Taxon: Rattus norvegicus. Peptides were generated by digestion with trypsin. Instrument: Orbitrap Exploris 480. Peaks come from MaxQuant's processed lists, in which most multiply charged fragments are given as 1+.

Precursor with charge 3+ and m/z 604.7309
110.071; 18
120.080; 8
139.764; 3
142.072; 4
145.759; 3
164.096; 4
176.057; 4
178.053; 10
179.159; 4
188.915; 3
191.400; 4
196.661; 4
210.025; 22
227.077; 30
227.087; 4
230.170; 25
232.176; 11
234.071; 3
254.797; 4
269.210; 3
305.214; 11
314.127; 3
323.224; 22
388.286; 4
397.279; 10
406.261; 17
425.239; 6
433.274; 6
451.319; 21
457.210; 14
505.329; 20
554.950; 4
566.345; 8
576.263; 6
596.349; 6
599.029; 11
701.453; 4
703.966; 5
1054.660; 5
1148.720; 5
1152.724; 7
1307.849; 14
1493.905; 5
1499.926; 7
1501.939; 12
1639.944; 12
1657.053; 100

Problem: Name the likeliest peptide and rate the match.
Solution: [TMTpro]-TVPVK[TMTpro]IDK[TMTpro] (prob. 0.99)

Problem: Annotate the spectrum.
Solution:
451.319  y1
566.345  y2
1307.849  y6
703.966  y7++
406.261  b1
505.329  b2
701.453  b4
305.214  intact tag

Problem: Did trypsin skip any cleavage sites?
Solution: The count is 1, after K5.

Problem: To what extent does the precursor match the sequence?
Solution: Computed m/z 604.7307, giving +0.4 ppm error.

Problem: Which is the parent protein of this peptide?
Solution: Signal recognition particle subunit SRP68 (Srp68, A0A8I6G2B2), residues 369 to 376.